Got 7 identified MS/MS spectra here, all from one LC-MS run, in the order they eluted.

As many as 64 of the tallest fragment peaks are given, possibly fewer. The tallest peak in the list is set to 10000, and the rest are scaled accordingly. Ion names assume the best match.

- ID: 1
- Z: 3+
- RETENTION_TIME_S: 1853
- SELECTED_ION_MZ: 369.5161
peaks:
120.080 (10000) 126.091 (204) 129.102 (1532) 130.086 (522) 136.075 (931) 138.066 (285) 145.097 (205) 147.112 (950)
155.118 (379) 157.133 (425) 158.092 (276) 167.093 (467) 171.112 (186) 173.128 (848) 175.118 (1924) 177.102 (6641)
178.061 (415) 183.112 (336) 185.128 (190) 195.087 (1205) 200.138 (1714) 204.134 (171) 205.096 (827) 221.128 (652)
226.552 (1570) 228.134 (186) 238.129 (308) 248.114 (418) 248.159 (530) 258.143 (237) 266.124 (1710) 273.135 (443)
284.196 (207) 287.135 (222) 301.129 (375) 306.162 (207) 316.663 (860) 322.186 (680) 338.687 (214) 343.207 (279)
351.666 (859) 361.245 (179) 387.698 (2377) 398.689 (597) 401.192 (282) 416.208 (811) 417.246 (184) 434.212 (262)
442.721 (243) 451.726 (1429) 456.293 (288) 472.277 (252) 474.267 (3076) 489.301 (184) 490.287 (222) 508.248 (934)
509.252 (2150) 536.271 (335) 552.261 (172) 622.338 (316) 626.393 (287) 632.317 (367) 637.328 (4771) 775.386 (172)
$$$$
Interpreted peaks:
175.118,y1
417.246,y3
474.267,y4
637.328,y5
387.698,y6²⁺
416.208,y7²⁺
451.726,y8²⁺
205.096,b2
158.092,y1-NH3
287.135,y2-NH3
442.721,y8-H2O²⁺
177.102,a2
167.093,internal GH-CO
171.112,internal GL
195.087,internal GH
266.124,internal AGH
273.135,internal HY-CO
301.129,internal HY
120.080,immonium F
136.075,immonium Y
Plausible peptides:
  GFAGHYGLER	firm, 99%
PTMs: none; Matched intensity: 63%; Taxon: Fervidobacterium pennivorans

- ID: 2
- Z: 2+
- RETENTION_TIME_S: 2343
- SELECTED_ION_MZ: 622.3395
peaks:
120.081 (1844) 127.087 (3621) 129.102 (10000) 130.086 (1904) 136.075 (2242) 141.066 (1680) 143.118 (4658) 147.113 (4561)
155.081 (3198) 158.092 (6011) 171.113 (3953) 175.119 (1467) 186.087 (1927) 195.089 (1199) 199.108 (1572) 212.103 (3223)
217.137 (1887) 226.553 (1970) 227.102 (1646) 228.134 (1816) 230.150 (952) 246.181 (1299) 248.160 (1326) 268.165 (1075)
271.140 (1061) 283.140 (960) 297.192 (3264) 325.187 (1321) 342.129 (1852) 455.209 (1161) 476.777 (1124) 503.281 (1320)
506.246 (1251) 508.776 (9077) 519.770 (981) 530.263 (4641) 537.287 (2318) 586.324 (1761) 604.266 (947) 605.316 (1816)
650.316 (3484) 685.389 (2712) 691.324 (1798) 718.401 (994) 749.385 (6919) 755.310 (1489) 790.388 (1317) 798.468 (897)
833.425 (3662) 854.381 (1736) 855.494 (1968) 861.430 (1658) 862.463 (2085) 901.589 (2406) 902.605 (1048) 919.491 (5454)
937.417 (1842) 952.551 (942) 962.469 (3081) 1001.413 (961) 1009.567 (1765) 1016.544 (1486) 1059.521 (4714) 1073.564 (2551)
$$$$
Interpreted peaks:
147.113,y1
246.181,y2
503.281,y4
650.316,y5
749.385,y6
862.463,y7
919.491,y8
1016.544,y9
508.776,y9²⁺
1073.564,y10
537.287,y10²⁺
171.113,b2
228.134,b3
325.187,b4
129.102,y1-H2O
130.086,y1-NH3
685.389,y6-CH4SO
798.468,y7-CH4SO
855.494,y8-CH4SO
952.551,y9-CH4SO
476.777,y9-CH4SO²⁺
1009.567,y10-CH4SO
143.118,a2
297.192,a4
212.103,internal GPG
268.165,internal PGL
Plausible peptides:
  VAGPGLVM(+15.99)EQVK	firm, 99%
PTMs: oxidation on M8; Matched intensity: 52%; Taxon: Fervidobacterium pennivorans
Probable second peptide in the scan: NAPEDIVEETK [z=2] - b2 186.087, y2 248.160, b3 283.140, y4 506.246, y5 605.316, y6 718.401, y7 833.425, y8 962.469, y9 1059.521

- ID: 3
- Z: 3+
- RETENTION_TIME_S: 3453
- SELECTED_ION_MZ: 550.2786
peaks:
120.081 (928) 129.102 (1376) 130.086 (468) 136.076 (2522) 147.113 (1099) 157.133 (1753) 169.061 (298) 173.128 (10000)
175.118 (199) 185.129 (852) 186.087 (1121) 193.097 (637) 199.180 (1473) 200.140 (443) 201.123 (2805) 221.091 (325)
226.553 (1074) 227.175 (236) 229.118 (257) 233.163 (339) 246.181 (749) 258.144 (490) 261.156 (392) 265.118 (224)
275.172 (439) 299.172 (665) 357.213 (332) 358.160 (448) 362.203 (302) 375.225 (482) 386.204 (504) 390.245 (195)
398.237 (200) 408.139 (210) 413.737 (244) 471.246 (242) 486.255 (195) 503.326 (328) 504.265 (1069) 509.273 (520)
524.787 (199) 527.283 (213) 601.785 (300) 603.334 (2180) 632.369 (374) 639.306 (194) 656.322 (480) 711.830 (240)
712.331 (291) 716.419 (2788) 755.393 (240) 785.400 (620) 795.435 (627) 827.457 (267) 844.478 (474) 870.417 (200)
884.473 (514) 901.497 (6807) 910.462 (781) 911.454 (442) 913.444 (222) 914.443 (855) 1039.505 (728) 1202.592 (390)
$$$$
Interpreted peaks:
147.113,y1
390.245,y3
503.326,y4
632.369,y5
795.435,y6
910.462,y7
1039.505,y8
601.785,y9²⁺
711.830,y11²⁺
227.175,b2
129.102,y1-H2O
130.086,y1-NH3
199.180,a2
136.076,immonium Y
712.331,y11²⁺ M+1
Plausible peptides:
  LLGYYEDYELSRK	firm, 99%
PTMs: none; Matched intensity: 19%; Taxon: Fervidobacterium pennivorans

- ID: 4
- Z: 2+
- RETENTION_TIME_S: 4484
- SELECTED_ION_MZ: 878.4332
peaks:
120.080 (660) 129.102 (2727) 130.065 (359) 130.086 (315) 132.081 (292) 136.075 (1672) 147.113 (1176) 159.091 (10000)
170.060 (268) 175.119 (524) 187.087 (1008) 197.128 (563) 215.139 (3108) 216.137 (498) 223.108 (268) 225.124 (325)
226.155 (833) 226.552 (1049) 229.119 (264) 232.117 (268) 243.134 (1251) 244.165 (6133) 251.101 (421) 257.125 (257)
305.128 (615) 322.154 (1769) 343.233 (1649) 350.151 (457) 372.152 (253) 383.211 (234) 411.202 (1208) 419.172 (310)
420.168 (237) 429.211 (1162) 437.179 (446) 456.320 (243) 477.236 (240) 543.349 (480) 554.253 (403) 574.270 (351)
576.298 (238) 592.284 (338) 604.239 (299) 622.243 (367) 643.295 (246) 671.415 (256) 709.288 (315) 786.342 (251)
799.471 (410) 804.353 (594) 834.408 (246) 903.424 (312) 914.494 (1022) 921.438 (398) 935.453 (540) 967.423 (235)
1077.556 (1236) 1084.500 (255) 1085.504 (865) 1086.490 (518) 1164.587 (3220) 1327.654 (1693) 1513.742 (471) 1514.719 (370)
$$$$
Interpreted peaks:
147.113,y1
244.165,y2
343.233,y3
456.320,y4
543.349,y5
671.415,y6
799.471,y7
914.494,y8
1077.556,y9
1164.587,y10
1327.654,y11
1513.742,y12
243.134,b2
429.211,b3
592.284,b4
129.102,y1-H2O
130.086,y1-NH3
226.155,y2-H2O
225.124,b2-H2O
411.202,b3-H2O
574.270,b4-H2O
215.139,a2
197.128,internal VP
223.108,internal YS-CO
251.101,internal YS
257.125,internal QQ
322.154,internal WY-CO
350.151,internal WY
372.152,internal DQQ
419.172,internal WYS-H2O
437.179,internal WYS
136.075,immonium Y
159.091,immonium W
Plausible peptides:
  EIWYSYDQQSIVPK	firm, 99%
PTMs: none; Matched intensity: 78%; Taxon: Fervidobacterium pennivorans

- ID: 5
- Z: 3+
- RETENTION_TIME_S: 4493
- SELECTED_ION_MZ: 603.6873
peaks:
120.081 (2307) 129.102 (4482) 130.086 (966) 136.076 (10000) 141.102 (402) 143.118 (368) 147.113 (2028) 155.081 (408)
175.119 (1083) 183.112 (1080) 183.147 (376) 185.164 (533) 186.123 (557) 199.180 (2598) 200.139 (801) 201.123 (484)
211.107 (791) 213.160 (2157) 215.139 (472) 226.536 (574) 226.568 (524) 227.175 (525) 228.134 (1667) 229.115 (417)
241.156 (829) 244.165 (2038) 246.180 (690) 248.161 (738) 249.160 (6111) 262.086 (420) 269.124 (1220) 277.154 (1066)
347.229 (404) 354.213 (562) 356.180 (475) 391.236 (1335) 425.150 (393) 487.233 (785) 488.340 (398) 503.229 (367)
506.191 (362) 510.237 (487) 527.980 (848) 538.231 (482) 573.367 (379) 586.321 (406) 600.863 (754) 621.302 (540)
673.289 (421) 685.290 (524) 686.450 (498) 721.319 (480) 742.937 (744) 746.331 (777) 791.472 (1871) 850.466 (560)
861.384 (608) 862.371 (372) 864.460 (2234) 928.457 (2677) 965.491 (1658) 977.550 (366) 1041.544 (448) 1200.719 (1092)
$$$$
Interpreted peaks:
147.113,y1
246.180,y2
686.450,y6
1200.719,y11
600.863,y11²⁺
742.937,y14²⁺
527.980,y15³⁺
228.134,b2
129.102,y1-H2O
130.086,y1-NH3
211.107,b2-NH3
200.139,a2
Plausible peptides:
  INPGNIGSELKIVEVVK	good, 90%
PTMs: none; Matched intensity: 21%; Taxon: Fervidobacterium pennivorans
Probable second peptide in the scan: YLGGM(+15.99)YIFPK [z=2] - y2 244.165, b2 277.154, y3 391.236, b5 538.231, y8 928.457, y9 1041.544

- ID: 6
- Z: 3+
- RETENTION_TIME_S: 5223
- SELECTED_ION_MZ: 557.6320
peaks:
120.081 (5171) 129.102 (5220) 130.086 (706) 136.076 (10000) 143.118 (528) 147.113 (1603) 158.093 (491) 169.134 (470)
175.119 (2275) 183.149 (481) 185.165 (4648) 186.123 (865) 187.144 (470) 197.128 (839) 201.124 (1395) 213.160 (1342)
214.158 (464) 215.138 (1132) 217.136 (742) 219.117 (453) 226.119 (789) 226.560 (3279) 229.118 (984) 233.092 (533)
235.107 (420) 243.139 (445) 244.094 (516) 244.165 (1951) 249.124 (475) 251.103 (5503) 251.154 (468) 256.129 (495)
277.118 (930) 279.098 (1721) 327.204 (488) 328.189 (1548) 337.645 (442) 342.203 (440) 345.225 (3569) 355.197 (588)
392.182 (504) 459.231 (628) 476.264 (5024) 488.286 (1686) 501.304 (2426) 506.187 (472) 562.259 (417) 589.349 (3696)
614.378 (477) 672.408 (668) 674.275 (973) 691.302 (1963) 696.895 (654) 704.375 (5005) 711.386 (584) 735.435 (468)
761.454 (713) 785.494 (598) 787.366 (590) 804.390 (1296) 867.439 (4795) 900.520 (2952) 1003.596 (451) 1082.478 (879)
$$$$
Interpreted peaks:
147.113,y1
501.304,y5
251.154,y5²⁺
614.378,y6
761.454,y7
1003.596,y9
696.895,y12²⁺
279.098,b2
129.102,y1-H2O
130.086,y1-NH3
251.103,a2
256.129,internal PGT
355.197,internal PGTV
120.081,immonium F
136.076,immonium Y
Plausible peptides:
  DYFELNKFLPGTVK	good, 90%
PTMs: none; Matched intensity: 35%; Taxon: Fervidobacterium pennivorans
Probable second peptide in the scan: GKDFNELYDLMGLR [z=3] - y1 175.119, b2 186.123, y3 345.225, y4 476.264, b5 562.259, y5 589.349, b6 691.302, y6 704.375, b7 804.390, y7 867.439, b9 1082.478

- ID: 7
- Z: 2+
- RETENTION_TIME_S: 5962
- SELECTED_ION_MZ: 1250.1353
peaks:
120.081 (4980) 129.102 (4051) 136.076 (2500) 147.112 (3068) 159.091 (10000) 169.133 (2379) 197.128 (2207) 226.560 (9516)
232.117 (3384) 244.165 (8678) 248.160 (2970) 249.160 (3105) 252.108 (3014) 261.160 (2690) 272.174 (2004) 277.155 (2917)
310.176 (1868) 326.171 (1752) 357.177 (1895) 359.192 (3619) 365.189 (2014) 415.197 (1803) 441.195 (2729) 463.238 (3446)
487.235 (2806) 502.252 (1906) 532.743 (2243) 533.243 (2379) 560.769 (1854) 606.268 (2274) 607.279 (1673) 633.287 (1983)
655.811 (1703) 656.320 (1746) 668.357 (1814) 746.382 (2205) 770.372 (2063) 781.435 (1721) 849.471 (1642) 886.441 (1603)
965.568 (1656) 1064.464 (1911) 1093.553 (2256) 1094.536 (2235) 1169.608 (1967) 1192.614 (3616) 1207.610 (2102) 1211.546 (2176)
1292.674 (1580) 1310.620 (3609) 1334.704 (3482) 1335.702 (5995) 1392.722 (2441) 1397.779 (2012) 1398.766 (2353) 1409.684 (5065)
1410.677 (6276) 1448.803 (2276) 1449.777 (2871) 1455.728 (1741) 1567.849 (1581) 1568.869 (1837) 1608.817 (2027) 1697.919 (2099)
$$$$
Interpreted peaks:
147.112,y1
310.176,y2
849.471,y7
1093.553,y9
1192.614,y10
1392.722,y12
1608.817,y14
277.155,b2
463.238,b3
129.102,y1-H2O
249.160,a2
415.197,internal WID
136.076,immonium Y
159.091,immonium W
Plausible peptides:
  YIWIDSLDTTVVDEAQNLIYK	good, 90%
PTMs: none; Matched intensity: 24%; Taxon: Fervidobacterium pennivorans

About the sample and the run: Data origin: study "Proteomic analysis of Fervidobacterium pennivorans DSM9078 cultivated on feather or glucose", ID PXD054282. Sample origin: Fervidobacterium pennivorans DSM 9078. Experimental condition: strain: DSM 9078; genome: CP003260. Enzyme: trypsin. Mass spectrometer: Orbitrap Exploris 480.